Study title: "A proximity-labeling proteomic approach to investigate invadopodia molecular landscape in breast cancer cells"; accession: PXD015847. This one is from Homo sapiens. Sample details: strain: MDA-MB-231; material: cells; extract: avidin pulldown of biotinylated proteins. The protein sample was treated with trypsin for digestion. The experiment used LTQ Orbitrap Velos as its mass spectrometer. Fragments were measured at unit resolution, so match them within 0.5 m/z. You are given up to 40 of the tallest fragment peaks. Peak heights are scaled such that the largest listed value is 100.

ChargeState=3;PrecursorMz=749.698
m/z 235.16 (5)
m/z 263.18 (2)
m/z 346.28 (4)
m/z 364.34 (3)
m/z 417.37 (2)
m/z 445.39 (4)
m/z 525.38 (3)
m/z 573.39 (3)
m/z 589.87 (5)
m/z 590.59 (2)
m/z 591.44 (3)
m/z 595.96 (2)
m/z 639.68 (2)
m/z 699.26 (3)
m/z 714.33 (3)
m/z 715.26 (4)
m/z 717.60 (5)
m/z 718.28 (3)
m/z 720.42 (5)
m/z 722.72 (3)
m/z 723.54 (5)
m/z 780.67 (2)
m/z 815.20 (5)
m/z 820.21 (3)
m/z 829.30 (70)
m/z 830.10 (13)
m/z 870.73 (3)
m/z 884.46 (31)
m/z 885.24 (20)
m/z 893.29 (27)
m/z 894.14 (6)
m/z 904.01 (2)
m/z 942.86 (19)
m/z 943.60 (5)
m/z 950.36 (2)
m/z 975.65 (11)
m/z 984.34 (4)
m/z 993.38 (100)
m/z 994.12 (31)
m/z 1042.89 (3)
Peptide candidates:
#1 YVTVQPYTS[Formyl]QSKDEIGFEK: 45%
#2 YVTVQPYT[Formyl]SQSKDEIGFEK: 20%
#3 YVTVQPYTSQS[Formyl]KDEIGFEK: 20%
Observed mass: 2246.072 Da
Fragment matches (top candidate):
* 829.30 = y14^2+
* 893.29 = y15^2+
* 942.86 = y16^2+
* 993.38 = y17^2+
* 263.18 = b2
* 364.34 = b3
* 884.46 = b15^2+
* 346.28 = b3-H2O
* 573.39 = b5-H2O
* 525.38 = b9-H2O^2+
* 235.16 = a2